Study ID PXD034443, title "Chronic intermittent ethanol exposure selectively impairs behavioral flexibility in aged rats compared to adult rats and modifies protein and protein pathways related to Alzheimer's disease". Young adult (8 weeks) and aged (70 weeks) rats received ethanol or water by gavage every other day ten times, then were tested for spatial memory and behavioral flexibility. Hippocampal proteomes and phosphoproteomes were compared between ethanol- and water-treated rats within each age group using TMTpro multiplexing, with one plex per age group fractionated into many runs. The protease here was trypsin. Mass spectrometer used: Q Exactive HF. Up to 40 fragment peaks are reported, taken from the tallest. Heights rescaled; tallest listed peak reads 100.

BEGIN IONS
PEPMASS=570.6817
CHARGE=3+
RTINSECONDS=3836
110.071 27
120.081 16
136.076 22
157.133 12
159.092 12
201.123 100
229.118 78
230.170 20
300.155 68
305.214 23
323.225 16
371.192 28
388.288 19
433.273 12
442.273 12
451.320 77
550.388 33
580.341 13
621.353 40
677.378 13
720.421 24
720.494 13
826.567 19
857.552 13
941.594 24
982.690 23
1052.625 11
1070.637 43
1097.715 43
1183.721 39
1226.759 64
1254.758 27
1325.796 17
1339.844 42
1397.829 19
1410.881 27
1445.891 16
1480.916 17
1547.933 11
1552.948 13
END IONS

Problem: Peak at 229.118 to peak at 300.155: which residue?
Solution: Gap: 71.037 | Match: alanine (A) | Residue mass: 71.037

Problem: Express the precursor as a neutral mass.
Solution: A neutral mass of 1709.023 Da follows from (m/z − 1.00728) × 3.

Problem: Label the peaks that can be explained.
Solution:
451.32 → y1
550.39 → y2
982.69 → y3
1097.72 → y4
1226.76 → y5
1339.84 → y6
1410.88 → y7
229.12 → b2
300.16 → b3
371.19 → b4
621.35 → b9-H2O 2+
201.12 → a2
677.38 → internal EDK[TMTpro]
305.21 → intact tag

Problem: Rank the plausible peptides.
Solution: DLAALEDK[TMTpro]VK[TMTpro] (confidence 99%)

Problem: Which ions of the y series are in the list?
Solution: y1, y2, y3, y4, y5, y6 and y7.

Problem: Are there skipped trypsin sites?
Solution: The count is 1, after K8.

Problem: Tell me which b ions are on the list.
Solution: b2, b3 and b4.

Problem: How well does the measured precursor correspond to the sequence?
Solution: The m/z calculates to 570.6813, so the error is +0.7 ppm.